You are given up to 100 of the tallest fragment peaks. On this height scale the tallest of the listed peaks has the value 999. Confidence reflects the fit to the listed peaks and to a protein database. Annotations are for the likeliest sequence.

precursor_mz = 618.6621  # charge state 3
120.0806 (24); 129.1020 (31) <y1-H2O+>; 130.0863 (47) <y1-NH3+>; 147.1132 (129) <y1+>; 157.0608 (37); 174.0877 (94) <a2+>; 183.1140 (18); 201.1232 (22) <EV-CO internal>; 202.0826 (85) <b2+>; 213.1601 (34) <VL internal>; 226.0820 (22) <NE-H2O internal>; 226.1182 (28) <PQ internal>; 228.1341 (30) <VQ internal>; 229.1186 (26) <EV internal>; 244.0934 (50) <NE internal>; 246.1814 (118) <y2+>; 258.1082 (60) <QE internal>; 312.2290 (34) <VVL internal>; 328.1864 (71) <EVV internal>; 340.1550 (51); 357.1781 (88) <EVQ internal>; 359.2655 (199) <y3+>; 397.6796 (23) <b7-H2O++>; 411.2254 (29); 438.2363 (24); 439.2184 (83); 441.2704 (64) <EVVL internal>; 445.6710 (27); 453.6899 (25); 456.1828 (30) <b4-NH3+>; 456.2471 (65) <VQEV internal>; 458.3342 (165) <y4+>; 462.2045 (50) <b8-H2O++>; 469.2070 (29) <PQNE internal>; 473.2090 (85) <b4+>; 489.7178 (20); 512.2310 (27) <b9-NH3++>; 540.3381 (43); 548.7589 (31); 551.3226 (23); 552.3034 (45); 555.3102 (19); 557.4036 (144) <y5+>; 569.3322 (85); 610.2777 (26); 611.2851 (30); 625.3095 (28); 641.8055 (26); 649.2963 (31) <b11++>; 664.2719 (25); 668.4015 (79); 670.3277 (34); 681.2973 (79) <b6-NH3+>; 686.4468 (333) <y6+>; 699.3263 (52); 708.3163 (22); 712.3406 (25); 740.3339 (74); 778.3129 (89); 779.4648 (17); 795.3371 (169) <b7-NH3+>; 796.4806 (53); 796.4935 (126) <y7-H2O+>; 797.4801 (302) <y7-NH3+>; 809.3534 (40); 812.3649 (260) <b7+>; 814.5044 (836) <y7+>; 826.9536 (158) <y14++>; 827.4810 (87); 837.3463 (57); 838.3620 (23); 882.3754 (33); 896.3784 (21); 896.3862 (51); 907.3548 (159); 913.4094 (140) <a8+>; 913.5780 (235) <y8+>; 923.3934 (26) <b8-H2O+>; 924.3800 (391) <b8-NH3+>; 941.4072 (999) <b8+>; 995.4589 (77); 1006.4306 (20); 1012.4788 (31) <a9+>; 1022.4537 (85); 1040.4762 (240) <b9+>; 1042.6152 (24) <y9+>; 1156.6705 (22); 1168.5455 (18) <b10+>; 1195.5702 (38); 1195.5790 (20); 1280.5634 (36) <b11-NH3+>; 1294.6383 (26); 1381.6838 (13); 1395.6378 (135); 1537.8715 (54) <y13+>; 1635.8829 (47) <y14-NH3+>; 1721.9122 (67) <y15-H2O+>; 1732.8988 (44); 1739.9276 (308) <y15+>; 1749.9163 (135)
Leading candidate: NSDRPQNEVQEVVLVK
Certainty: 0.99
Alternatives: none found
Error: +0.1 ppm; Protein match: Secernin-3 (LOC113495543, A0A7E5VP53); Residues: 29-44; Species: Trichoplusia ni; Neutral mass: 1852.964 Da

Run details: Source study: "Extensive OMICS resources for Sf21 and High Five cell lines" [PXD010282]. The study's record names Spodoptera frugiperda and Trichoplusia ni. Digestion of the proteins employed trypsin. The peak lists were processed by MaxQuant, which moves fragments of known charge to their 1+ m/z.